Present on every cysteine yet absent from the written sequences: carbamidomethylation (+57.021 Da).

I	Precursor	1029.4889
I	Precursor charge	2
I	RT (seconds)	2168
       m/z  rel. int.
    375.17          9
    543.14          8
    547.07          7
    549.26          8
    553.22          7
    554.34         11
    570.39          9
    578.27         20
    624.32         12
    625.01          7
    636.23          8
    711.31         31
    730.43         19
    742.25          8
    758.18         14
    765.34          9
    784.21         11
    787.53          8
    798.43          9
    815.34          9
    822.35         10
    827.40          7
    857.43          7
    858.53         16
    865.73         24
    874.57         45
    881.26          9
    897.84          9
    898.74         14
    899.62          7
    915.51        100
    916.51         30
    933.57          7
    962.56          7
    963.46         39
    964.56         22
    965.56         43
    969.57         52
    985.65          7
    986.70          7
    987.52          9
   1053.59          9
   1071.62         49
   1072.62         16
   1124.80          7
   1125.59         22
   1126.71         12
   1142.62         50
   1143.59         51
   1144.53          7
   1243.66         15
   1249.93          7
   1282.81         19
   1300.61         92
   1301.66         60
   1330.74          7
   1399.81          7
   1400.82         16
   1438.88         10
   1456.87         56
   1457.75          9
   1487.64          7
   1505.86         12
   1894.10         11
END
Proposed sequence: YFYQGVGTAGVGFSAGYGEK
Confidence: 99%
Not ruled out: n/a
PTMs: none | Chemical formula: C96H132N22O29 | Calculated mass: 2056.9531 Da | Error: +4.9 ppm | Explained intensity: 66% | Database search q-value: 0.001 | Measured neutral mass: 2056.963 Da | Order taken from the database: Y1-F2, Y3-Q4, G10-V11, G16-K20
Annotated peaks: 553.22 (y5); 624.32 (y6); 711.31 (y7); 730.43 (a6); 787.53 (a7); 798.43 (b7-NH3); 815.34 (b7); 858.53 (y8); 874.57 (y18^2); 915.51 (y9); 916.51 (b8); 969.57 (b9-H2O); 987.52 (b9); 1053.59 (y11-H2O); 1071.62 (y11); 1072.62 (y11 M+1); 1125.59 (b11-H2O or y12-NH3); 1142.62 (y12); 1143.59 (b11); 1144.53 (b11 M+1); 1243.66 (y13); 1300.61 (y14); 1301.66 (y14 M+1); 1330.74 (b13-NH3); 1399.81 (y15); 1456.87 (y16); 1457.75 (y16 M+1); 1487.64 (b15-H2O); 1505.86 (b15)

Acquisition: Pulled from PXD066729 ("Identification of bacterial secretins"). Proteins were proteolysed with trypsin. Instrument: LTQ Orbitrap Elite (fragmentation by CID). Fragment masses are of low resolution, good to about 0.5 m/z.